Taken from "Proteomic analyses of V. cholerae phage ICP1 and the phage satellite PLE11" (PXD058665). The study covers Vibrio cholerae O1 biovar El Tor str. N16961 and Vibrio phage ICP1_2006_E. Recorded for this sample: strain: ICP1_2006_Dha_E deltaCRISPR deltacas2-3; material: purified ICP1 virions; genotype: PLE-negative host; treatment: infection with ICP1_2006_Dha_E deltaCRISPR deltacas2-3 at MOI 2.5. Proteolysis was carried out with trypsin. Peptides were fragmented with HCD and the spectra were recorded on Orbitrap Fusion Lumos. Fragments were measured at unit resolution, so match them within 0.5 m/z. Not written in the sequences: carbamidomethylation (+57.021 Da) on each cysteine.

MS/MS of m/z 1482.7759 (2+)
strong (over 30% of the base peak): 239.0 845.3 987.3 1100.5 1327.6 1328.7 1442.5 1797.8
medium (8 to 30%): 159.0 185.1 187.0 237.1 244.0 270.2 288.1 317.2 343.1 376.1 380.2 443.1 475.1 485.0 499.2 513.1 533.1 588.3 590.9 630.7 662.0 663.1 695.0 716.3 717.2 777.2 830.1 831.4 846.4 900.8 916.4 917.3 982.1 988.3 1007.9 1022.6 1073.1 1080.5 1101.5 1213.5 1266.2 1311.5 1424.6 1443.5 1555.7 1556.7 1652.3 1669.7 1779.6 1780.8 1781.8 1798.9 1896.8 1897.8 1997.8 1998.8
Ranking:
  SVTYDQTATTVELLDNIIAAEQIVNSR | near certain
Theoretical neutral mass: 2963.5088 Da
Intensity explained: 60%
Cleavages seen: 17 of 26
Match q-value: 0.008
Neutral mass: 2963.537 Da
Order not fixed by the main ion series: S1-V2, Y4-T9, E12-L13, N25-R27
Ions assigned: y(3) (376.1); y(4) (475.1); y(5) (588.3); y(6) (716.3); y(7) (845.3); y(8) (916.4); y(9) (987.3); y(10) (1100.5); y(11) (1213.5); y(12) (1327.6); y(13) (1442.5); y(14) (1555.7); y(16) (1797.8); y(17) (1896.8); y(18) (1997.8); b(2) (187.0); b(3) (288.1); y(2)-H2O (244.0); y(13)-H2O (1424.6); y(16)-NH3 (1780.8); b(3)-H2O (270.2); b(7)-H2O (777.2); a(2) (159.0); y(6) isotope (717.2); y(7) isotope (846.4); y(9) isotope (988.3); y(10) isotope (1101.5); y(12) isotope (1328.7); y(13) isotope (1443.5); y(16)-NH3 isotope (1781.8); y(16) isotope (1798.9); y(17) isotope (1897.8); y(18) isotope (1998.8)